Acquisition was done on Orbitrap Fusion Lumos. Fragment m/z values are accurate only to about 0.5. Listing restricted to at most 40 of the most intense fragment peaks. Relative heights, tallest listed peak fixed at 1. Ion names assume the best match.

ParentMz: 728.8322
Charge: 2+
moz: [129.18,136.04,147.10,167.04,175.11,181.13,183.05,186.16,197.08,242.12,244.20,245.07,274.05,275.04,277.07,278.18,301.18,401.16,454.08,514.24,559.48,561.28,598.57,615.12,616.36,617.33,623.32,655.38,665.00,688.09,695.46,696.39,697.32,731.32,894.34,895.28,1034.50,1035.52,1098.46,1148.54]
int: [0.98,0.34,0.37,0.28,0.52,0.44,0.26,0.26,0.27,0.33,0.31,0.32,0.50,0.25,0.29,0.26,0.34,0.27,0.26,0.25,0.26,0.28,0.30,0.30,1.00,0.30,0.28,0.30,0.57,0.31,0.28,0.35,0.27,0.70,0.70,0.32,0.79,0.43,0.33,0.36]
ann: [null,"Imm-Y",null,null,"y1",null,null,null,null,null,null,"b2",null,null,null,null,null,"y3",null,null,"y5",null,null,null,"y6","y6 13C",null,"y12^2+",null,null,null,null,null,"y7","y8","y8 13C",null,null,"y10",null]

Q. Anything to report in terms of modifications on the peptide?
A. Yes, the peptide is modified: oxidation on M1 and oxidation on M5.

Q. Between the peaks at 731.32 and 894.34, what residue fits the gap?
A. With a residue mass of 163.06, tyrosine (Y) matches the gap of 163.02.

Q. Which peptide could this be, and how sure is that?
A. M[Oxidation]PNGM[Oxidation]YDGSALIR
Confidence in the match: 99%
Other possibilities: none close

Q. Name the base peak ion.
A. What appears at m/z 616.36 is y6, namely the last 6 residues (GSALIR), charge 1+.

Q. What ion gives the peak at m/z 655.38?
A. For m/z 655.38, the assignment is y12^2+: the last 12 residues (PNGMYDGSALIR), charge 2+.

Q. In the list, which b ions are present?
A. b2.

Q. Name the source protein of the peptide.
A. Chromodomain-helicase-DNA-binding protein 4 (Chd4, Q6PDQ2), residues 1028 to 1040.